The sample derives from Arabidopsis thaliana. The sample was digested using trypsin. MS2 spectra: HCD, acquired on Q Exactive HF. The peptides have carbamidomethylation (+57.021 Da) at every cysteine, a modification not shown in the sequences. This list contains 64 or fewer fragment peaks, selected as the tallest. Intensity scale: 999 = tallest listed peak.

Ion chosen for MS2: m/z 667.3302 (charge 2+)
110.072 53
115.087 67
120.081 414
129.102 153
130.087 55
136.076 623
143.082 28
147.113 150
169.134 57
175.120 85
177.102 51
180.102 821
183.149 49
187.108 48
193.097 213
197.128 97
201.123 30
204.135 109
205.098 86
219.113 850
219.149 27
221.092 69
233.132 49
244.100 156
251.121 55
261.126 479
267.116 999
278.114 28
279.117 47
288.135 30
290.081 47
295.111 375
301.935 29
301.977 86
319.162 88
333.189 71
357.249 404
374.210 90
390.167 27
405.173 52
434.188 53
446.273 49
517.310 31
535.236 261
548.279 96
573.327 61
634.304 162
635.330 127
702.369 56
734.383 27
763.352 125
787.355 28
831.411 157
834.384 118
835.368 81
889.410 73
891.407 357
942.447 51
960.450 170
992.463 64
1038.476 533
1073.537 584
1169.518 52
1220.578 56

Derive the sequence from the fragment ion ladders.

The precursor has m/z 667.3302 and charge 2+, which gives a neutral mass of 1332.646 Da.

y ions in order from the C-terminus, measured from water plus a proton (19.018):
y1 147.113: +128.095 = K
y3 357.249: +210.136 = perhaps L/I + P (order unknown)
y5 573.327: +216.078 = perhaps D + T, or E + S (order unknown)
y6 702.369: +129.042 = E
y7 831.411: +129.042 = E
y8 960.450: +129.039 = E
y9 1073.537: +113.087 = L/I
y10 1220.578: +147.041 = M(+15.99)
From the last y ion up to MH+: 113.08 = L/I

b ions, from the N-terminus, starting at a proton (1.007):
b2 261.126: +260.119 = perhaps L/I + M(+15.99), or P + Y (order unknown)
b3 374.210: +113.084 = L/I

That gives LM[+15.9949]LEEE(216.078 Da)(210.136 Da)K; these steps do not settle the rest. Each L may be isoleucine.

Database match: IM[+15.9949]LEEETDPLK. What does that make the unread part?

TD weighs 216.075, for the gap of 216.078.
PL weighs 210.137, for the gap of 210.136.
Whole peptide: calculated 1332.648 Da, measured 1332.646.

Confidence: 0.99
Peak annotations:
147.113  y1
357.249  y3
573.327  y5
702.369  y6
831.411  y7
960.450  y8
1073.537  y9
1220.578  y10
261.126  b2
374.210  b3
129.102  y1-H2O
130.087  y1-NH3
942.447  y8-H2O
197.128  b2-CH4SO
233.132  a2
635.330  precursor-CH4SO^2+
390.167  internal M[+15.9949]LE
Another precursor seems to contribute: YMFGAEVTDDGK (2+, m/z 666.79): y2 204.135, b2 295.111, y3 319.162, y4 434.188, y5 535.236, y6 634.304, y7 763.352, y8 834.384, y9 891.407, y10 1038.476, y11 1169.518